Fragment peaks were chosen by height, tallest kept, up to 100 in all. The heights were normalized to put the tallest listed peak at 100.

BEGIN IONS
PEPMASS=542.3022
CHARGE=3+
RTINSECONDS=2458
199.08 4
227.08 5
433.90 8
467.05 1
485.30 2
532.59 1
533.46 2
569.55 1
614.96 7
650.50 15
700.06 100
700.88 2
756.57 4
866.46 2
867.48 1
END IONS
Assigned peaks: 227.08 is b2, 433.90 is y12³⁺, 614.96 is y11²⁺, 650.50 is y12²⁺, 700.06 is y13²⁺, 756.57 is y14²⁺
Best match: IIVAYSYDGKPVTAK, good
Mods: none
Chemical formula: C76H121N17O22
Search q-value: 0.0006
Source protein: Formate--tetrahydrofolate ligase (fhs, A0A1M5PPP1)
Position in protein: 222-236
Organism: Butyrivibrio fibrisolvens
Neutral mass: 1623.885 Da

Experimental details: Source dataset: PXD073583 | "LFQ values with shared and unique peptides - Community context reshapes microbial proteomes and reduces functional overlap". Recorded for this sample: medium: YCFA medium. The digest was prepared with trypsin. Spectra were acquired by CID fragmentation. MS2 resolution: low (0.5 m/z tolerance).